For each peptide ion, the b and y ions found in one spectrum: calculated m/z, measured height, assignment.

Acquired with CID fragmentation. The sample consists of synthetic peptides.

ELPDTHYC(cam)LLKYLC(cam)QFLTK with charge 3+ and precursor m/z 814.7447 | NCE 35
```text
243.134 <10> [b2]
248.160 <16> [y2]
318.689 <1> [y5^2]
340.187 <1> [b3]
347.164 <2> [b6^2]
361.245 <17> [y3]
398.705 <6> [y6^2]
455.214 <6> [b4]
455.247 <6> [y7^2]
508.313 <25> [y4]
508.711 <25> [b8^2]
536.778 <56> [y8^2]
556.261 <10> [b5]
565.253 <37> [b9^2]
600.826 <84> [y9^2]
621.795 <8> [b10^2]
636.372 <32> [y5]
657.368 <61> [y10^2]
693.320 <18> [b6]
713.910 <23> [y11^2]
767.374 <20> [b12^2]
793.925 <57> [y12^2]
796.402 <161> [y6]
823.916 <8> [b13^2]
856.384 <46> [b7]
875.457 <147> [y13^2]
903.931 <5> [b14^2]
909.486 <116> [y7]
943.986 <169> [y14^2]
967.961 <7> [b15^2]
994.510 <152> [y15^2]
1016.414 <3> [b8]
1041.495 <15> [b16^2]
1052.024 <84> [y16^2]
1072.550 <212> [y8]
1098.037 <11> [b17^2]
1100.550 <999> [y17^2]
1129.498 <15> [b9]
1200.645 <38> [y9]
1242.582 <28> [b10]
1313.729 <7> [y10]
1370.677 <6> [b11]
1426.813 <2> [y11]
1533.741 <1> [b12]
1586.843 <1> [y12]
1749.907 <1> [y13]
```

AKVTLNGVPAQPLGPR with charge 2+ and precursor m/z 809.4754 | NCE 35
```text
272.172 <2> [y2]
299.208 <11> [b3]
329.193 <13> [y3]
392.240 <1> [b8^2]
400.255 <10> [b4]
418.243 <2> [y8^2]
442.277 <8> [y4]
476.285 <2> [b10^2]
496.288 <5> [y10^2]
513.340 <44> [b5]
539.330 <136> [y5]
540.314 <27> [b11^2]
553.309 <3> [y11^2]
627.382 <23> [b6]
645.382 <1> [b13^2]
660.375 <2> [y13^2]
667.389 <56> [y6]
684.404 <18> [b7]
709.909 <5> [y14^2]
722.420 <10> [b15^2]
738.426 <23> [y7]
773.957 <7> [y15^2]
783.472 <307> [b8]
835.478 <999> [y8]
880.525 <5> [b9]
934.547 <54> [y9]
951.562 <14> [b10]
991.568 <162> [y10]
1079.621 <71> [b11]
1105.611 <198> [y11]
1176.674 <3> [b12]
1218.695 <46> [y12]
1289.758 <23> [b13]
1319.743 <74> [y13]
1346.779 <5> [b14]
1418.811 <21> [y14]
1443.832 <3> [b15]
```

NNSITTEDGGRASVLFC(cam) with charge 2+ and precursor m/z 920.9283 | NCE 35
```text
316.125 <30> [b3]
326.117 <354> [y2]
429.209 <106> [b4]
439.201 <328> [y3]
455.234 <16> [y8^2]
530.257 <74> [b5]
538.269 <491> [y4]
541.258 <73> [y10^2]
573.263 <92> [b11^2]
625.301 <200> [y5]
631.305 <37> [b6]
652.297 <98> [b13^2]
656.304 <101> [y12^2]
696.339 <551> [y6]
701.831 <122> [b14^2]
706.827 <75> [y13^2]
758.374 <326> [b15^2]
760.347 <288> [b7]
763.369 <248> [y14^2]
806.885 <159> [y15^2]
831.908 <771> [b16^2]
852.440 <146> [y7]
909.461 <166> [y8]
932.396 <142> [b9]
966.483 <192> [y9]
989.417 <72> [b10]
1081.510 <378> [y10]
1145.518 <315> [b11]
1210.552 <217> [y11]
1216.555 <161> [b12]
1303.587 <225> [b13]
1311.600 <195> [y12]
1402.656 <999> [b14]
1412.647 <467> [y13]
1515.740 <524> [b15]
1525.732 <51> [y14]
1612.764 <17> [y15]
1662.808 <48> [b16]
```

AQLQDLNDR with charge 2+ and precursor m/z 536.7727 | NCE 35
```text
175.119 <20> [y1]
200.103 <415> [b2]
259.140 <1> [y4^2]
290.146 <50> [y2]
313.187 <198> [b3]
380.683 <6> [y6^2]
404.189 <189> [y3]
437.225 <138> [y7^2]
441.246 <96> [b4]
501.254 <57> [y8^2]
517.273 <131> [y4]
556.273 <57> [b5]
632.300 <450> [y5]
669.357 <71> [b6]
760.358 <568> [y6]
783.400 <25> [b7]
873.442 <999> [y7]
898.427 <27> [b8]
1001.501 <1> [y8]
```

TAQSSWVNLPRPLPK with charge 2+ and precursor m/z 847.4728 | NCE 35
```text
244.166 <28> [y2]
301.151 <14> [b3]
357.250 <6> [y3]
388.183 <18> [b4]
454.302 <69> [y4]
475.215 <22> [b5]
517.329 <10> [y9^2]
610.369 <79> [y10^2]
610.404 <79> [y5]
620.825 <9> [b11^2]
653.885 <63> [y11^2]
661.294 <46> [b6]
669.352 <24> [b12^2]
697.401 <100> [y12^2]
707.456 <999> [y6]
760.362 <56> [b7]
761.430 <300> [y13^2]
774.420 <39> [b14^2]
796.949 <82> [y14^2]
820.540 <277> [y7]
874.405 <26> [b8]
934.583 <587> [y8]
987.489 <215> [b9]
1033.652 <378> [y9]
1084.542 <14> [b10]
1219.731 <239> [y10]
1240.643 <155> [b11]
1306.763 <113> [y11]
1337.696 <5> [b12]
1393.795 <144> [y12]
1450.780 <145> [b13]
1521.854 <9> [y13]
1547.833 <1> [b14]
1592.891 <1> [y14]
```

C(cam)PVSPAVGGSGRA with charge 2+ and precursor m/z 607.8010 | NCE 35
```text
246.156 <10> [y2]
258.091 <56> [b2]
302.164 <10> [y7^2]
303.178 <16> [y3]
357.159 <466> [b3]
386.209 <188> [y9^2]
390.210 <21> [y4]
429.725 <48> [y10^2]
444.191 <328> [b4]
447.231 <56> [y5]
479.259 <43> [y11^2]
504.252 <390> [y6]
527.786 <121> [y12^2]
541.244 <31> [b5]
563.277 <59> [b12^2]
603.321 <60> [y7]
612.281 <5> [b6]
674.358 <44> [y8]
711.349 <131> [b7]
768.371 <24> [b8]
771.411 <999> [y9]
825.392 <14> [b9]
858.443 <618> [y10]
912.424 <15> [b10]
957.511 <155> [y11]
969.446 <7> [b11]
1054.564 <17> [y12]
```

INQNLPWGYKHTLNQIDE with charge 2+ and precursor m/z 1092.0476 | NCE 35
```text
356.193 <48> [b3]
376.171 <6> [y3]
470.236 <138> [b4]
504.230 <55> [y4]
549.283 <46> [y9^2]
583.320 <186> [b5]
618.273 <37> [y5]
659.325 <4> [y11^2]
676.349 <1> [b11^2]
680.373 <15> [b6]
726.873 <22> [b12^2]
731.357 <26> [y6]
752.365 <10> [y12^2]
783.415 <43> [b13^2]
800.891 <61> [y13^2]
832.405 <83> [y7]
840.436 <81> [b14^2]
857.433 <33> [y14^2]
866.452 <45> [b7]
904.466 <312> [b15^2]
914.455 <34> [y15^2]
923.473 <23> [b8]
961.008 <301> [b16^2]
969.464 <365> [y8]
978.484 <75> [y16^2]
1018.521 <677> [b17^2]
1035.506 <87> [y17^2]
1086.537 <1> [b9]
1097.559 <57> [y9]
1214.632 <26> [b10]
1260.622 <79> [y10]
1317.643 <228> [y11]
1351.691 <20> [b11]
1452.738 <106> [b12]
1503.723 <55> [y12]
1565.822 <204> [b13]
1600.775 <999> [y13]
1679.865 <91> [b14]
1713.859 <58> [y14]
1807.924 <3> [b15]
1827.902 <27> [y15]
1921.008 <2> [b16]
1955.961 <2> [y16]
```

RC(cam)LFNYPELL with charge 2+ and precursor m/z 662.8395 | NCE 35
```text
245.186 <49> [y2]
317.139 <8> [b2]
346.171 <1> [b5^2]
374.229 <1> [y3]
430.223 <17> [b3]
471.281 <492> [y4]
476.229 <17> [b7^2]
540.750 <107> [b8^2]
577.292 <58> [b4]
597.292 <999> [b9^2]
634.345 <379> [y5]
691.334 <85> [b5]
748.388 <40> [y6]
854.398 <640> [b6]
895.456 <19> [y7]
951.451 <8> [b7]
1008.540 <3> [y8]
1080.493 <168> [b8]
1193.577 <23> [b9]
```